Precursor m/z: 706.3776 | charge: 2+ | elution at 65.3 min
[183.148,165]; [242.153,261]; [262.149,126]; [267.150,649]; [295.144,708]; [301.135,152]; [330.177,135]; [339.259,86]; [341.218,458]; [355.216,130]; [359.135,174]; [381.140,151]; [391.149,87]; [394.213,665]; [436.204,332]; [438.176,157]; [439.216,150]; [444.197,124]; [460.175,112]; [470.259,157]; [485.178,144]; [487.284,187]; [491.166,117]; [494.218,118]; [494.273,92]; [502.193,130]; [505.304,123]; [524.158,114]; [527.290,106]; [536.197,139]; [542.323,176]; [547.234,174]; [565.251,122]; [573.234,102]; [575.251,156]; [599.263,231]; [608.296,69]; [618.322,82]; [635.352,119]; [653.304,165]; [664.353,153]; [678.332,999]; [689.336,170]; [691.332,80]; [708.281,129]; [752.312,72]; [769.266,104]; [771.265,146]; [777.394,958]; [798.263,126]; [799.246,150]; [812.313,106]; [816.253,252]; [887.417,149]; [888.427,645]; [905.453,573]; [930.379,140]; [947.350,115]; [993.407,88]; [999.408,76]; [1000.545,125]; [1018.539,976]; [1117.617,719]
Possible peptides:
1. FFVLQVLESDSK (99%)
Elemental formula: C66H102N14O20
Calculated mass: 1410.7395 Da
Precursor error: +0.8 ppm
Matched intensity: 58%
Bond coverage: 7 of 11
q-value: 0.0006
Measured neutral mass: 1410.741 Da
Order taken from the database: S9-K12
Peak annotations:
  678.332 y6
  1018.539 y9
  777.394 y7
  1117.617 y10
  295.144 b2
  394.213 b3
  267.150 a2
  888.427 y8-NH3
  905.453 y8
  341.218 internal-VLQ
  436.204 y4
  547.234 y5-H2O
  470.259 internal-QVLE
  1000.545 y9-H2O
  565.251 y5
  635.352 b5
  618.322 b5-NH3

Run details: The sample analysed here came from Arabidopsis thaliana. Sample conditions: extract: IgG bead affinity purification, in-gel tryptic digest. For digestion, trypsin was used. The instrument in this experiment was maXis.